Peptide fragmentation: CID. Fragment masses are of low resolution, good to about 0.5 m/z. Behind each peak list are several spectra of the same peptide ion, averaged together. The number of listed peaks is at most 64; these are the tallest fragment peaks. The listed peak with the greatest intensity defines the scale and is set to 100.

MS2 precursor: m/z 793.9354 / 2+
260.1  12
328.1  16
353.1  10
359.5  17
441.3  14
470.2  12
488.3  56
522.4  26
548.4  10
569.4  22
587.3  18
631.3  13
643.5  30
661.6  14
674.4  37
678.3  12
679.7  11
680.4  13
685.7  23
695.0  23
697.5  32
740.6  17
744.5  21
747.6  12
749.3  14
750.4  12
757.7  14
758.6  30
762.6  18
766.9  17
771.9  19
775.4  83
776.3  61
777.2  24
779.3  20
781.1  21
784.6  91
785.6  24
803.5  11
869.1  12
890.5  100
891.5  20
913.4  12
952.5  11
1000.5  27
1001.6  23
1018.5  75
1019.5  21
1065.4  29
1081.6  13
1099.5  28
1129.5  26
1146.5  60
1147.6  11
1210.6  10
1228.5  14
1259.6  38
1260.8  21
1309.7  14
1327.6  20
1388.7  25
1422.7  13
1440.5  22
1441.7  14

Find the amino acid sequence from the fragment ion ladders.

Precursor m/z 793.9354 at 2+ works out to 1585.856 Da neutral mass.

The y-ion series, read from the C-terminus, with a start of 19.018 (water plus a proton):
y2 260.1: +241.1 = possibly K/Q + L/I (order not shown)
y3 359.5: +99.4 = V
y4 488.3: +128.8 = E
y5 587.3: +99.0 = V
y6 674.4: +87.1 = S
y7 803.5: +129.1 = E
y8 890.5: +87.0 = S
y9 1018.5: +128.0 = K/Q
y10 1146.5: +128.0 = K/Q
y11 1259.6: +113.1 = L/I
y12 1388.7: +129.1 = E
What is left from the last y ion to MH+: 198.2 = possibly P + T, or V + V (order not shown)

Beginning at a proton (1.007), read the b ions from the N-terminus:
b? 328.1: +327.1 = a gap of unknown composition
b? 441.3: +113.2 = L/I
b? 569.4: +128.1 = K/Q
b? 697.5: +128.1 = K/Q
b? 913.4: +215.9 = possibly C + L/I, or D + T, or E + S (order not shown)
b? 1000.5: +87.1 = S
b? 1099.5: +99.0 = V
b? 1228.5: +129.0 = E
b? 1327.6: +99.1 = V
Delta (MH+ - H2O - last b): 241.3 = possibly K/Q + L/I (order not shown)

Reading, N- to C-terminus: <gap 198.2>EL(K/Q)(K/Q)SESVEV<gap 241.1> (unresolved stretches are given as masses). L is written for L/I.

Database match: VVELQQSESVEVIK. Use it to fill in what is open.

VV accounts for the 198.2 gap (calc. 198.137).
IK accounts for the 241.1 gap (calc. 241.179).
Calculated mass 1585.856 Da; observed 1585.856 Da.

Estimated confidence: very high
Peak labels:
y8: 890.5
y9: 1018.5
y10: 1146.5
y4: 488.3
y11: 1259.6
y6: 674.4
b6: 697.5
b10: 1099.5
b9: 1000.5
y10-NH3: 1129.5
y12: 1388.7
y12(2+): 695.0
b5: 569.4
y13(2+): 744.5
y9 13C: 1019.5
b12: 1327.6
y8 13C: 891.5
y5: 587.3
y3: 359.5
b3: 328.1
b11: 1228.5
b4: 441.3
b12-H2O: 1309.7
b6-NH3: 680.4
b10-H2O: 1081.6
b13-H2O: 1422.7
b8: 913.4
y4-H2O: 470.2
y2: 260.1
y7: 803.5
y10 13C: 1147.6
b11-H2O: 1210.6